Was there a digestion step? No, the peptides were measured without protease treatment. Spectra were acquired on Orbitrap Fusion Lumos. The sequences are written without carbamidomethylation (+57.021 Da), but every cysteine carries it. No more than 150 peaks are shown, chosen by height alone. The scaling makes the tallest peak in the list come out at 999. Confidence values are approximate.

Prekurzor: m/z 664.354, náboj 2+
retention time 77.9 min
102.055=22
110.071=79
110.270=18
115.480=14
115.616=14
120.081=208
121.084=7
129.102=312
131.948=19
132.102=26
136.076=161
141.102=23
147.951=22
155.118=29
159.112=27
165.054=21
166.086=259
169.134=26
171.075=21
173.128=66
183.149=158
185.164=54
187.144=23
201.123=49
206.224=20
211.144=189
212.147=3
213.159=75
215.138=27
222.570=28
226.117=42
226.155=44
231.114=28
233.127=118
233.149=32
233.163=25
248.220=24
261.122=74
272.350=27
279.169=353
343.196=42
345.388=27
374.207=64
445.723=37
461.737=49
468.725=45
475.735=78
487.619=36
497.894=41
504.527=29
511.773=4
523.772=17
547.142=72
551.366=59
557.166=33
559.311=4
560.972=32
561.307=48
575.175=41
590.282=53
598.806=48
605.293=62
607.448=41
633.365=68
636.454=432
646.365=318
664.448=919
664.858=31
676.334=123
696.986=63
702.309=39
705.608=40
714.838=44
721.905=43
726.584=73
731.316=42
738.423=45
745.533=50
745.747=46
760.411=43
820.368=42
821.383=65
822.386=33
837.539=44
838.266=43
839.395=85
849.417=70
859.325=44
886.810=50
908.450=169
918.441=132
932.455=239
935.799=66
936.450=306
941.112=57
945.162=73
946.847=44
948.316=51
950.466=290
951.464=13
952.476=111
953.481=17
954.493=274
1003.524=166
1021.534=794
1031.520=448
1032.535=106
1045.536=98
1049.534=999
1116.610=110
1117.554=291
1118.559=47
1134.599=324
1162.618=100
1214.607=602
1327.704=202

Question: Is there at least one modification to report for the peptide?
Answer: Negative.

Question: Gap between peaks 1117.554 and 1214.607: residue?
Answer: Observed 97.053, residue mass 97.053, matched to proline (P).

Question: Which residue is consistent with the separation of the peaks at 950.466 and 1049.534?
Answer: A gap of 99.068 fits valine (V), residue mass 99.068.

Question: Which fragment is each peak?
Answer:
ion	m/z
y1 +F	166.09
y2 +L	279.17
y6	738.42
y8 +SE	954.49
y9 +Y	1117.55
y10 +P	1214.61
b2 +LP	211.14
b3 +Y	374.21
b5 +SE	590.28
b7 +KM	849.42
b8 +T	950.47
b8++	475.74
b9 +V	1049.53
b10 +L	1162.62
y10-H2O++	598.81
b8-H2O	932.46
b9-H2O	1031.52
a2	183.15
a9	1021.53
int(TV-CO)	173.13
int(VL-CO)	185.16
int(TV)	201.12
int(VL)	213.16
int(PY-CO)	233.13
int(PY)	261.12
int(PYSEK)	605.29
Imm-E	102.06
Imm-F	120.08
Imm-Y	136.08
Imm-F isotope	121.08
b2 isotope	212.15
b8 isotope	951.46
y9 isotope	1118.56

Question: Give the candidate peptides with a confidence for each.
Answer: LPYSEKMTVLF
Estimated probability: 99%

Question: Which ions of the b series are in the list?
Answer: b2, b3, b5, b7, b8, b9 and b10.

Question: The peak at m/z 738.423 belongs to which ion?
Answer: It is y6 at m/z 738.423: the last 6 residues (KMTVLF), charge 1+.

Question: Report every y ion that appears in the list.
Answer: y1, y2, y6, y8, y9 and y10.